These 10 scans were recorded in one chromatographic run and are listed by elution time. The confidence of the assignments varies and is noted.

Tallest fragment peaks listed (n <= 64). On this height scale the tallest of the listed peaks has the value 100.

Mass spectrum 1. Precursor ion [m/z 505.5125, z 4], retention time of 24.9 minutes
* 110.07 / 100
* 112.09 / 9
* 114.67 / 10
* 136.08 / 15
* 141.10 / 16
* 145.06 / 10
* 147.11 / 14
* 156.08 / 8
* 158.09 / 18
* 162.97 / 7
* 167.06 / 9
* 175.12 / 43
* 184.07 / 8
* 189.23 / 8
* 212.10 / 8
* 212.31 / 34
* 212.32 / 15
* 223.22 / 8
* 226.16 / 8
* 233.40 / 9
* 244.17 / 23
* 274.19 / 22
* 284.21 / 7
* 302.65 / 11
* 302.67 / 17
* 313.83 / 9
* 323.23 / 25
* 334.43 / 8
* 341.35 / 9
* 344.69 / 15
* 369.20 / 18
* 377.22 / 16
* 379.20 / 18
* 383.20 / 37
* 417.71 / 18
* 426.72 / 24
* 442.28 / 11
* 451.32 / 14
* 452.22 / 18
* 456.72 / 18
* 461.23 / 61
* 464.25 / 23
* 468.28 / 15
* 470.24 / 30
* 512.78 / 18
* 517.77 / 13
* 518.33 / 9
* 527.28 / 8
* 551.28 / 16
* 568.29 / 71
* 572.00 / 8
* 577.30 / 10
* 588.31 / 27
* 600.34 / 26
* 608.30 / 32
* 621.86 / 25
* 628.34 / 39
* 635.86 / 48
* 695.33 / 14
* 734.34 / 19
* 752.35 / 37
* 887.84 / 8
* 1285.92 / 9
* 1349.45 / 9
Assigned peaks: y(1) +R at 175.12 | y(3) +TT at 377.22 | y(4) +S at 464.25 | y(5) +S at 551.28 | y(6) +G at 608.30 | y(7) +S at 695.33 | y(8) +G at 752.35 | b(1) +[+304.2071]-H at 442.28 | b(3) +AD at 628.34 | b(4) 2+ +H at 383.20 | b(5) 2+ +S at 426.72 | b(6) 2+ +S at 470.24 | b(6) 3+ at 313.83 | b(8) 2+ +LT at 577.30 | y(1)-NH3 at 158.09 | y(8)-H2O at 734.34 | b(5)-H2O 2+ at 417.71 | b(6)-H2O 2+ at 461.23 | b(7)-H2O 2+ at 517.77 | b(8)-H2O 2+ at 568.29 | a(3) at 600.34 | internal GS at 145.06 | Imm-H at 110.07 | Imm-R-NH3 at 112.09
Candidates, best first:
  [+304.2071]-HADHSSLTLGSGSSTTR picked at isotope +1 99%
Theoretical neutral mass: 2017.0149 Da
From protein: E3 ubiquitin-protein ligase HUWE1 (Huwe1, Q7TMY8)
Location: 2522-2538
Residues whose order the peaks leave open: A2-D3, L7-T8

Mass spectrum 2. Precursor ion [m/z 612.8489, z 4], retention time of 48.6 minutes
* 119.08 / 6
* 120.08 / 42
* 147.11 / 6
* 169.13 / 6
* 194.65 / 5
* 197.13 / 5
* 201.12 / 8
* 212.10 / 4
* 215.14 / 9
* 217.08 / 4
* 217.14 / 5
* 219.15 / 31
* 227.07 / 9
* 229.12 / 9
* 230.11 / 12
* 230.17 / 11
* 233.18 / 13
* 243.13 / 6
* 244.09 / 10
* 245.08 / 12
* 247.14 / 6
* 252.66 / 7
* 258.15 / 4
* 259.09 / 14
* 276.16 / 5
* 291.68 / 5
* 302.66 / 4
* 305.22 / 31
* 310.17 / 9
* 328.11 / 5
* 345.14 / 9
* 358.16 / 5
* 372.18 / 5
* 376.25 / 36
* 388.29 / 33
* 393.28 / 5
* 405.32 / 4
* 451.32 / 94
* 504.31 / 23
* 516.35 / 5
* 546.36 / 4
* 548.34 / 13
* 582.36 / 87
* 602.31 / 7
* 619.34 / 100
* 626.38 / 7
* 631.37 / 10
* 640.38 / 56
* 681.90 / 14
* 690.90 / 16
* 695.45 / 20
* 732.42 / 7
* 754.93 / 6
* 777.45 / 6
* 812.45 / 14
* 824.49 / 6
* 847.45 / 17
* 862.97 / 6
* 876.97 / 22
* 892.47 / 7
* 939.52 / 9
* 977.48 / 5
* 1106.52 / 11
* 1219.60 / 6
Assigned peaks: y(1) +K[+304.2071] at 451.32 | y(2) +M at 582.36 | y(2) 2+ at 291.68 | y(3) +L at 695.45 | y(4) +E at 824.49 | y(5) +D at 939.52 | b(1) +[+304.2071]-A at 376.25 | b(2) +Q at 504.31 | b(3) +D at 619.34 | b(4) +L at 732.42 | b(5) +D at 847.45 | b(6) 2+ +K[+304.2071] at 640.38 | b(7) 2+ +T at 690.90 | b(8) 2+ +Q at 754.93 | b(9) 2+ +D at 812.45 | b(10) 2+ +E at 876.97 | b(3)-NH3 at 602.31 | b(6)-H2O 2+ at 631.37 | b(7)-H2O 2+ at 681.90 | internal DL-CO at 201.12 | internal TQ-H2O at 212.10 | internal EL-CO at 215.14 | internal DE-CO at 217.08 | internal DE-H2O at 227.07 | internal DL at 229.12 | internal TQ at 230.11 | internal EL at 243.13 | internal QD at 244.09 | internal DE at 245.08 | internal TQD at 345.14 | internal DEL at 358.16 | internal DK[+304.2071] at 548.34 | internal DK[+304.2071]TQ at 777.45 | intact tag at 305.22
Candidates, best first:
  [+304.2071]-AQDLDK[+304.2071]TQDELMK[+304.2071] picked at isotope +1 99%
Theoretical neutral mass: 2446.3559 Da
From protein: Band 4.1-like protein 3 (Epb41l3, Q9WV92)
Location: 557-569
Residues whose order the peaks leave open: none

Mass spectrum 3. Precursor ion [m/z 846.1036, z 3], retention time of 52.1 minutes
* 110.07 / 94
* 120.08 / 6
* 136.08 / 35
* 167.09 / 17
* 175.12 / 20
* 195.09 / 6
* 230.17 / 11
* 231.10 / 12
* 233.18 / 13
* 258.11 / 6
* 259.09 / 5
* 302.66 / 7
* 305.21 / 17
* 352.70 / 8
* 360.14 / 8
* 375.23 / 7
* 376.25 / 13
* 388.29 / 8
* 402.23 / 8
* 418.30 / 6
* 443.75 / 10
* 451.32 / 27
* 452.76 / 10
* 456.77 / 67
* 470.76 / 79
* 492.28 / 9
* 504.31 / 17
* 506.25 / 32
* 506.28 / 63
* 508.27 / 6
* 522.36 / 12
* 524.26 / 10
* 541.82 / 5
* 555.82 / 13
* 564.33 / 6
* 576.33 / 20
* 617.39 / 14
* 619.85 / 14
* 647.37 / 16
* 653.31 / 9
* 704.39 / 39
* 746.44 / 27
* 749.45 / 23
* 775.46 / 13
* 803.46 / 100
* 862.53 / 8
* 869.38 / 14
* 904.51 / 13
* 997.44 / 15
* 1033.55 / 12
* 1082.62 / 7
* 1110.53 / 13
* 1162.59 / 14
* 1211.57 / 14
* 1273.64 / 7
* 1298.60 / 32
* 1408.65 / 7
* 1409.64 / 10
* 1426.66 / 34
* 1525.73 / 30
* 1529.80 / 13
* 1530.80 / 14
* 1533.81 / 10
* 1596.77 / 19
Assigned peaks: y(1) +R at 175.12 | y(3) +W[+15.9949]F at 524.26 | y(4) +E at 653.31 | y(6) +SE at 869.38 | y(7) +Q at 997.44 | y(8) +L at 1110.53 | y(9) +T at 1211.57 | y(10) +S at 1298.60 | y(11) +Q at 1426.66 | y(12) +V at 1525.73 | y(13) +A at 1596.77 | b(1) +[+304.2071]-A at 376.25 | b(2) +Q at 504.31 | b(3) +L at 617.39 | b(4) +E at 746.44 | b(5) +G at 803.46 | b(6) 2+ +H at 470.76 | b(7) 2+ +A at 506.28 | b(8) 2+ +V at 555.82 | b(9) 2+ +Q at 619.85 | y(3)-H2O at 506.25 | y(11)-H2O at 1408.65 | y(11)-NH3 at 1409.64 | a(5) at 775.46 | internal GH-CO at 167.09 | internal GH at 195.09 | internal EE-CO at 231.10 | internal EE at 259.09 | Imm-H at 110.07 | Imm-F at 120.08 | intact tag at 305.21
Candidates, best first:
  [+304.2071]-AQLEGHAVQSTLQSEEW[+15.9949]FR 75%

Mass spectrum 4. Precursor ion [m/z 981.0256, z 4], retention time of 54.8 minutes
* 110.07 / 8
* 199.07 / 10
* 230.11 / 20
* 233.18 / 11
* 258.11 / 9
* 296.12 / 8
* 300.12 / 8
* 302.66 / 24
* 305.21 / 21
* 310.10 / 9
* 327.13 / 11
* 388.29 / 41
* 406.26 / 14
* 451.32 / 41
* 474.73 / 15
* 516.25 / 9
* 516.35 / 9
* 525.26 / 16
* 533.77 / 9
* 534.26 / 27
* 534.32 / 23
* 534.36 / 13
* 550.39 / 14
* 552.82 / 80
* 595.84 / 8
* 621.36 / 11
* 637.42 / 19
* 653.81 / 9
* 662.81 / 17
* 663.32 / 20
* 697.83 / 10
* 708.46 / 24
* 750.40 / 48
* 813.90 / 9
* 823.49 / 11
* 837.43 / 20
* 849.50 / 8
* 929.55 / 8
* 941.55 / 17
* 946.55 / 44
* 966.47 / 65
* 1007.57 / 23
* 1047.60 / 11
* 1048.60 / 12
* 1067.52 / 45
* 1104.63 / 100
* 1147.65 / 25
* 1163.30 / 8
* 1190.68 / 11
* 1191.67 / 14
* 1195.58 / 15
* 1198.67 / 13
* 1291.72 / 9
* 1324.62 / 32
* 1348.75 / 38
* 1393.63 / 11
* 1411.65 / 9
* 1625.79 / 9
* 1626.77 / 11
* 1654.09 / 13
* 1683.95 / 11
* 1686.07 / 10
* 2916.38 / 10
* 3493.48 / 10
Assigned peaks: y(1) +K[+304.2071] at 451.32 | y(2) +V at 550.39 | y(3) +S at 637.42 | y(4) +A at 708.46 | y(5) +D at 823.49 | y(7) +PS at 1007.57 | y(8) +P at 1104.63 | y(8) 2+ at 552.82 | y(10) +PF at 1348.75 | y(12) 2+ +TK[+304.2071] at 941.55 | y(16) 2+ at 1147.65 | b(1) +[+304.2071]-T at 406.26 | b(2) +Q at 534.32 | b(3) +S at 621.36 | b(4) +E at 750.40 | b(5) +S at 837.43 | b(6) +E at 966.47 | b(7) +T at 1067.52 | b(8) +Q at 1195.58 | b(9) +E at 1324.62 | b(10) +S at 1411.65 | b(12) +LT at 1625.79 | b(10)-H2O at 1393.63 | internal TQ at 230.11 | internal QE at 258.11 | internal PSD at 300.12 | internal TK[+304.2071]-H2O at 516.35 | internal TK[+304.2071] at 534.36 | internal PSEVTK[+304.2071] at 946.55 | intact tag at 305.21
Candidates, best first:
  [+304.2071]-TQSESETQESLTPSEVTK[+304.2071]PFPPSDASVK[+304.2071] picked at isotope +2 99%
Theoretical neutral mass: 3918.0568 Da
From protein: Ankyrin-2 (Ank2, Q8C8R3)
Location: 2322-2349
Residues whose order the peaks leave open: L11-T12, P13-V16, T17-K18, P19-F20, P22-S23

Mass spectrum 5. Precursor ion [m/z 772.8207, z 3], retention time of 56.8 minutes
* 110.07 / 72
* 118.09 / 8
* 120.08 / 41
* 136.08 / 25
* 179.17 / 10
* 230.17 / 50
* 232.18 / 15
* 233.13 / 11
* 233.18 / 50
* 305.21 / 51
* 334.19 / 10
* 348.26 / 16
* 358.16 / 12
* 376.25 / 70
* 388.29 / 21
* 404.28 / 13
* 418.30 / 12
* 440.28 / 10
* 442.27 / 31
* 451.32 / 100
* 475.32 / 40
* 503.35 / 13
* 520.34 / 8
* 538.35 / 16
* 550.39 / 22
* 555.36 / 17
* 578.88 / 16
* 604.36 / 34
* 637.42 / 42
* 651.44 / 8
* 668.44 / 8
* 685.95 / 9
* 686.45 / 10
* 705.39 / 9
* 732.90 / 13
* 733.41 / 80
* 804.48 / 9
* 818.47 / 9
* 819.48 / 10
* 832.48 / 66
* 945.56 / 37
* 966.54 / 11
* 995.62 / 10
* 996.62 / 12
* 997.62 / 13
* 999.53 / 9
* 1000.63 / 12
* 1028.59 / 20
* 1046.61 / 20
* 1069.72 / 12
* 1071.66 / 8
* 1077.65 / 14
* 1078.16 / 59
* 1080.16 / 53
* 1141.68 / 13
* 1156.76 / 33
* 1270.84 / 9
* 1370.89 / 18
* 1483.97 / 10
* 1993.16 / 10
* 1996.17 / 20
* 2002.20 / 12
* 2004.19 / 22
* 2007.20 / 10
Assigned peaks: y(1) +K[+304.2071] at 451.32 | y(2) +V at 550.39 | y(3) +S at 637.42 | y(4) +K[+304.2071] at 1069.72 | y(5) +S at 1156.76 | y(5) 2+ at 578.88 | y(7) +TI at 1370.89 | y(7) 2+ at 685.95 | y(8) +I at 1483.97 | b(1) +[+304.2071]-A at 376.25 | b(2) +V at 475.32 | b(3) +E at 604.36 | b(4) +E at 733.41 | b(5) +V at 832.48 | b(6) +I at 945.56 | b(7) +T at 1046.61 | b(7)-H2O at 1028.59 | b(8)-H2O at 1141.68 | a(1) at 348.26 | a(5) at 804.48 | internal VEE at 358.16 | internal SK[+304.2071] at 520.34 | intact tag at 305.21 | y(7) 2+ M+1 at 686.45
Candidates, best first:
  [+304.2071]-AVEEVITISK[+304.2071]SVK[+304.2071] picked at isotope +1 99%
Theoretical neutral mass: 2314.4293 Da
From protein: Neurofilament medium polypeptide (Nefm, P08553)
Location: 675-687
Residues whose order the peaks leave open: none

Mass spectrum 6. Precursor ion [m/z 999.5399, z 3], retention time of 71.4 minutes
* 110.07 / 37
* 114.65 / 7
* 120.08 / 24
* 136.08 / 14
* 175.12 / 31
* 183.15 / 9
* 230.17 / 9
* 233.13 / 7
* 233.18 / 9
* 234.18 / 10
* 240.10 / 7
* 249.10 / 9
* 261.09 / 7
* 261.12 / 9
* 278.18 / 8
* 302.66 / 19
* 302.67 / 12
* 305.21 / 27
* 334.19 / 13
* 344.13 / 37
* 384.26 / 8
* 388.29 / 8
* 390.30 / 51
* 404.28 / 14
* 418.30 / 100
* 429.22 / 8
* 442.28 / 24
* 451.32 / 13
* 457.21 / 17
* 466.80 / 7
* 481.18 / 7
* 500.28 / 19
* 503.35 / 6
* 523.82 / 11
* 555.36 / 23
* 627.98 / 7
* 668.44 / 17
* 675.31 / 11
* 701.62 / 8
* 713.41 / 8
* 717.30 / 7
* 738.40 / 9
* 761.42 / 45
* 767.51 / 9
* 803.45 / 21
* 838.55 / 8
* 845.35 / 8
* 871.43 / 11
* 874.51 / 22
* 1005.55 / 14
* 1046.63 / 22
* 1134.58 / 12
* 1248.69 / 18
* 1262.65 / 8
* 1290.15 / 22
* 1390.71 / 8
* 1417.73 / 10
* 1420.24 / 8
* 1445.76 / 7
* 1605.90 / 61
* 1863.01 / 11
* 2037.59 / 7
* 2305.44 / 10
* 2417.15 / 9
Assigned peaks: y(1) +R at 175.12 | y(4) +PLD at 500.28 | y(5) 2+ +K[+304.2071] at 466.80 | y(6) +N at 1046.63 | y(6) 2+ at 523.82 | y(8) +SD at 1248.69 | y(11) +PFL at 1605.90 | y(11) 2+ at 803.45 | b(1) +[+304.2071]-I at 418.30 | b(4) +PMD at 761.42 | b(5) +I at 874.51 | b(6) +M at 1005.55 | b(7) +E at 1134.58 | b(8) +Q at 1262.65 | b(9) +Q at 1390.71 | a(1) at 390.30 | internal ME at 261.09 | internal PMD at 344.13 | internal PMDI at 457.21 | internal PMDIME at 717.30 | Imm-F at 120.08 | intact tag at 305.21
Candidates, best first:
  [+304.2071]-IPMDIMEQQPFLSDNK[+304.2071]PLDR picked at isotope +1 98%
Theoretical neutral mass: 2994.5804 Da
From protein: Electrogenic sodium bicarbonate cotransporter 1 (Slc4a4, O88343)
Location: 1047-1066
Residues whose order the peaks leave open: P2-D4, P10-L12, S13-D14, P17-D19

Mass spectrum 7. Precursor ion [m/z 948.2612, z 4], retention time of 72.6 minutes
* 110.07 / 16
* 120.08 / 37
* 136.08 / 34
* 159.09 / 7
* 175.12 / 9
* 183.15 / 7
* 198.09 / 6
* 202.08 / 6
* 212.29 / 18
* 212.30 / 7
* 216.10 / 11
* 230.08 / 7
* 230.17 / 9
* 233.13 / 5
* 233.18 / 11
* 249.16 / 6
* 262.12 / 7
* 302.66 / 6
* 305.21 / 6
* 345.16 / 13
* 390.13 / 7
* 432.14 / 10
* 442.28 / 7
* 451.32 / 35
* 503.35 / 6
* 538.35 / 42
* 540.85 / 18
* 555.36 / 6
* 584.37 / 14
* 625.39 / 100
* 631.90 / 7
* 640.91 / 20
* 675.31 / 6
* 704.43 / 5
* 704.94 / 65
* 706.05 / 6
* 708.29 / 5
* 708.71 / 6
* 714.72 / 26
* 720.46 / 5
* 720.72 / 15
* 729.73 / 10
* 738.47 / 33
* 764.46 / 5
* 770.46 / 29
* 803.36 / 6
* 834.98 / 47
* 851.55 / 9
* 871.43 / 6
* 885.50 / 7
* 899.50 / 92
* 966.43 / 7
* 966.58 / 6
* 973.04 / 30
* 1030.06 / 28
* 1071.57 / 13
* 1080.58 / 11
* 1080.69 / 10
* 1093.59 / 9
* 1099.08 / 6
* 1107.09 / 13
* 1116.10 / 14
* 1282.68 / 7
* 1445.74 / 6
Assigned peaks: y(1) +K[+304.2071] at 451.32 | y(2) +S at 538.35 | y(3) +S at 625.39 | y(4) +L at 738.47 | y(5) +L at 851.55 | y(6) +D at 966.58 | y(9) +SND at 1282.68 | y(10) +Y at 1445.74 | b(4) at 1080.69 | b(4) 2+ at 540.85 | b(5) 2+ +S at 584.37 | b(6) 2+ +L at 640.91 | b(7) 2+ +Q at 704.94 | b(8) 2+ +M at 770.46 | b(9) 2+ +E at 834.98 | b(10) 2+ +E at 899.50 | b(11) 2+ +F at 973.04 | b(12) 2+ +N at 1030.06 | b(13) 2+ +T at 1080.58 | b(14) 2+ +A at 1116.10 | y(4)-H2O at 720.46 | b(6)-H2O 2+ at 631.90 | b(13)-H2O 2+ at 1071.57 | b(14)-H2O 2+ at 1107.09 | internal NT-H2O at 198.09 | internal SN at 202.08 | internal NT at 216.10 | internal ND at 230.08 | internal FN at 262.12 | internal MEE at 390.13 | internal SNDD at 432.14 | Imm-F at 120.08 | Imm-Y at 136.08 | intact tag at 305.21
Candidates, best first:
  [+304.2071]-K[+304.2071]ETISLQMEEFNTAIYSNDDLLSSK[+304.2071] picked at isotope +1 99%
Theoretical neutral mass: 3788.0012 Da
From protein: Reticulon-4 (Rtn4, Q99P72)
Location: 801-825
Residues whose order the peaks leave open: K1-I4, S17-D19

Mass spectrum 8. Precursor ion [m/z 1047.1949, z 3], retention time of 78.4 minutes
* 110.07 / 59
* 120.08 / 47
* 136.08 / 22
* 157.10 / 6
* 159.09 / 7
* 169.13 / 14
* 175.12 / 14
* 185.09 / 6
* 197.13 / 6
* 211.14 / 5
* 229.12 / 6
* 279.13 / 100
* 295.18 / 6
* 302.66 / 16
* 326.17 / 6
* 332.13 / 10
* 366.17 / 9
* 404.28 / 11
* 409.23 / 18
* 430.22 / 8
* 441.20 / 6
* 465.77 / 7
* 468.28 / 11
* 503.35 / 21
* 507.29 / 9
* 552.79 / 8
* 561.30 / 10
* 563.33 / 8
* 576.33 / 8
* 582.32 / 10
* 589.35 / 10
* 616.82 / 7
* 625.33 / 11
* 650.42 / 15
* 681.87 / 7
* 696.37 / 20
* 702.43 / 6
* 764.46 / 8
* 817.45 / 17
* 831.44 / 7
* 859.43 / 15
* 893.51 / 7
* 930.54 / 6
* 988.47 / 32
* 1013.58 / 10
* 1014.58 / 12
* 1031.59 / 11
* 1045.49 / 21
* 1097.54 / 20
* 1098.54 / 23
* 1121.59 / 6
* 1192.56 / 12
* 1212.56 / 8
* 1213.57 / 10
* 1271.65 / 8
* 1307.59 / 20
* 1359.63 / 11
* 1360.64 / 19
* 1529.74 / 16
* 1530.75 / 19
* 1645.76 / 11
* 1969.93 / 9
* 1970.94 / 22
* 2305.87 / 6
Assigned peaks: y(1) +R at 175.12 | y(4) +QFL at 563.33 | y(9) at 1097.54 | y(10) +D at 1212.56 | y(11) +F at 1359.63 | y(13) +GI at 1529.74 | y(17) at 1969.93 | b(2) +[+304.2071]-FH at 589.35 | b(2) 2+ at 295.18 | b(3) +L at 702.43 | b(4) +D at 817.45 | b(4) 2+ at 409.23 | b(5) +L at 930.54 | b(5) 2+ at 465.77 | b(6) +T at 1031.59 | y(18)-NH3 2+ at 1045.49 | b(6)-H2O at 1013.58 | b(6)-H2O 2+ at 507.29 | internal PVE at 326.17 | internal PVED at 441.20 | Imm-H at 110.07 | Imm-F at 120.08 | b(6)-H2O M+1 at 1014.58 | y(9) M+1 at 1098.54 | y(10) M+1 at 1213.57 | y(11) M+1 at 1360.64 | y(13) M+1 at 1530.75 | y(17) M+1 at 1970.94
Candidates, best first:
  [+304.2071]-FHLDLTHPVEDGIFDSGNFEQFLR picked at isotope +2 99%
Theoretical neutral mass: 3136.5579 Da
From protein: Ribosomal protein eL22-like 1 (Rpl22l1, Q9D7S7)
Location: 16-39
Residues whose order the peaks leave open: F1-H2, P8-D11, G12-I13, S16-E20, Q21-L23

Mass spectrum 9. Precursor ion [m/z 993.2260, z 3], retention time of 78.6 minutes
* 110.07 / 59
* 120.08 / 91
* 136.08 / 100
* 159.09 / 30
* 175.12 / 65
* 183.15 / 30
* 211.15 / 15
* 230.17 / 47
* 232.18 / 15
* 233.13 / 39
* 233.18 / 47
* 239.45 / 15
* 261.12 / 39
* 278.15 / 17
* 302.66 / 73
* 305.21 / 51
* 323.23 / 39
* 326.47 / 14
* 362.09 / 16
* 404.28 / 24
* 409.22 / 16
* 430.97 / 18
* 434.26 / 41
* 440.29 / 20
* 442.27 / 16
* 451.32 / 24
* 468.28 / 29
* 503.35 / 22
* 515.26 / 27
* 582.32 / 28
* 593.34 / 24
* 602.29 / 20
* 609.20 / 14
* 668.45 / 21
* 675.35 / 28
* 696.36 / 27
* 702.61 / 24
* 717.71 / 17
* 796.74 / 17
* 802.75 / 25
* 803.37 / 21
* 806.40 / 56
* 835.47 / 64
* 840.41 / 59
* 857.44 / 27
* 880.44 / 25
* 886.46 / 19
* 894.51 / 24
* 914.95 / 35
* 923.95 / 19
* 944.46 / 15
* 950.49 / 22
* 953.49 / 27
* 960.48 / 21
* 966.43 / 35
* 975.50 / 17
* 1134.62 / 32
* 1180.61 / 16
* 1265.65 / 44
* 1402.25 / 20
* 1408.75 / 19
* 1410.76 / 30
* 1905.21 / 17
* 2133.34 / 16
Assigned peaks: y(1) +R at 175.12 | y(3) +AY at 409.22 | y(5) +IA at 593.34 | y(7) +IE at 835.47 | y(8) +D at 950.49 | y(10) +AL at 1134.62 | y(11) +M at 1265.65 | b(1) +[+304.2071]-E at 434.26 | b(4) +YQD at 840.41 | b(5) +L at 953.49 | b(7) +LN at 1180.61 | internal LLNV at 440.29 | Imm-Y at 136.08 | intact tag at 305.21
Candidates, best first:
  [+304.2071]-EYQDLLNVK[+304.2071]MALDIEIAAYR picked at isotope +1 99%
Theoretical neutral mass: 2975.6287 Da
Residues whose order the peaks leave open: Y2-D4, L6-N7, V8-K9, A11-L12, I14-E15, I16-A17, A18-Y19

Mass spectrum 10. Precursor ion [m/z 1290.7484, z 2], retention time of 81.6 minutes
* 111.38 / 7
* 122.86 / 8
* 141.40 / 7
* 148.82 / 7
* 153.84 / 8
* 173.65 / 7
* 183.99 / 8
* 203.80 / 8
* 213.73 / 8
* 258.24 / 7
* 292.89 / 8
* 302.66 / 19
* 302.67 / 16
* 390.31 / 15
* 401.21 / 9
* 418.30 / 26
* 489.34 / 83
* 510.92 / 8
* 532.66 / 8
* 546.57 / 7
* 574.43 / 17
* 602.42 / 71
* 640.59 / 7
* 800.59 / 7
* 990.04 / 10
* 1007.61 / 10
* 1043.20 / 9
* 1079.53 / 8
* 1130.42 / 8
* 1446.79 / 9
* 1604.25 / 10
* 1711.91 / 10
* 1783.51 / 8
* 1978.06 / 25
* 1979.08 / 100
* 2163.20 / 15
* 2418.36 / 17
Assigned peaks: y(3) +PER at 401.21 | y(17) at 1711.91 | y(20) +PGL at 1979.08 | y(20) 2+ at 990.04 | y(22) +AI at 2163.20 | b(1) +[+304.2071]-I at 418.30 | b(2) +A at 489.34 | b(3) +I at 602.42 | a(1) at 390.31 | a(3) at 574.43
Candidates, best first:
  [+304.2071]-IAIPGLAGAGNSVLLVSN[+0.9840]LNPER 20%
  [+304.2071]-IAIPGLAGAGN[+0.9840]SVLLVSNLNPER 20%
  [+304.2071]-IAIPGLAGAGNSVLLVSNLN[+0.9840]PER 5%
The site of the modification is ambiguous.

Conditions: The sample analysed here came from Mus musculus. Trizol phase separation; XRNAX interphase extraction after 254 nm UV crosslinking, silica purification, RNase A; trypsin digestion, on-column TMT labelling, high-pH fractionation; nano-LC PepMap C18, Q Exactive HF-X, HCD, data-dependent acquisition. The sample: material: whole brain. The digestion used trypsin. Recorded with HCD fragmentation (instrument: Q Exactive HF-X).